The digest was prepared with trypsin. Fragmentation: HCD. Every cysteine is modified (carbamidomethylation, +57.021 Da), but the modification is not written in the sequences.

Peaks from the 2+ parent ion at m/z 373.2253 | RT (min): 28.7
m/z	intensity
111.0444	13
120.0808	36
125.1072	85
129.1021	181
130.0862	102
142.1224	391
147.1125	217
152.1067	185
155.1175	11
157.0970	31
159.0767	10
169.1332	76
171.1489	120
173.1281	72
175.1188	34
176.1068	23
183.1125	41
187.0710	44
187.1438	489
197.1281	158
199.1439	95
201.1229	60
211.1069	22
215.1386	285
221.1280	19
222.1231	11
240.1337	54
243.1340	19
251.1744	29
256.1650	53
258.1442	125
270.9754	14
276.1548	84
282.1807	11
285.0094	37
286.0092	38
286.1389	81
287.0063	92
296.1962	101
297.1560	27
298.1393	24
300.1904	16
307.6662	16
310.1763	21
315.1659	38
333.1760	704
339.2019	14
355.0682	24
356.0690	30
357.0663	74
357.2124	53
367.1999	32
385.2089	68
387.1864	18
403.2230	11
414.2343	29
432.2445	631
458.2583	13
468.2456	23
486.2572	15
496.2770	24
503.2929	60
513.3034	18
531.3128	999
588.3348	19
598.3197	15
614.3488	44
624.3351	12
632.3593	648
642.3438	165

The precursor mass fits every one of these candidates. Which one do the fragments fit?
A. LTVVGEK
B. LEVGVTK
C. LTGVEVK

A
The matched b and y ions number 7 for A, 3 for B and 4 for C.

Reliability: confident, 99%
Peak assignments: 129.10 y1-H2O, 130.09 y1-NH3, 147.11 y1, 157.10 internal VG, 159.08 internal GE-CO, 171.15 internal VV-CO, 173.13 internal TV-CO, 183.11 internal TV-H2O, 187.07 internal GE, 187.14 a2, 197.13 b2-H2O, 199.14 internal VV, 201.12 internal TV, 215.14 b2, 256.17 internal VVG, 258.14 y2-H2O, 276.15 y2, 282.18 internal TVV-H2O, 286.14 internal VGE, 296.20 b3-H2O, 300.19 internal TVV, 315.17 y3-H2O, 333.18 y3, 357.21 internal TVVG, 385.21 internal VVGE, 414.23 y4-H2O, 432.24 y4, 513.30 y5-H2O, 531.31 y5, 614.35 y6-H2O, 632.36 y6